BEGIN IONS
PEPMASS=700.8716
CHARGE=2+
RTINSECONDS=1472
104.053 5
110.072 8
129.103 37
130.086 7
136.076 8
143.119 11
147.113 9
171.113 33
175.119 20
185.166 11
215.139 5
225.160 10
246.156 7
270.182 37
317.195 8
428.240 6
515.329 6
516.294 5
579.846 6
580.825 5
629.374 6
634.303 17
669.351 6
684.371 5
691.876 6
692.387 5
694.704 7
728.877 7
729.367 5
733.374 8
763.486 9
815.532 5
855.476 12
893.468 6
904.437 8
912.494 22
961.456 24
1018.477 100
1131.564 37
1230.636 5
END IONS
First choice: VAVLGGGNVAMDAAR [tentative]; alternatively VAVIGGGNVAMDAAR [tentative]
The sequence fits with Ile and with Leu.
Precursor neutral mass: 1399.729 Da
Peak identities, assuming the first:
y1: 175.119
y2: 246.156
y3: 317.195
y6: 634.303
y7: 733.374
y9: 904.437
y10: 961.456
y11: 1018.477
y12: 1131.564
y13: 1230.636
b2: 171.113
b3: 270.182
a2: 143.119
prec-H2O++: 691.876
M immonium: 104.053

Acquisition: organism=Desulfofundulus sp. TPOSR. Sample details: strain: TPOSR (DSM 110707); genome: GCF_011393055.1; material: cells; treatment: lactate (20 mM) as electron donor; time: mid-exponential phase. The enzyme used for digestion was trypsin. Instrument: Orbitrap Exploris 480 (fragmentation by HCD).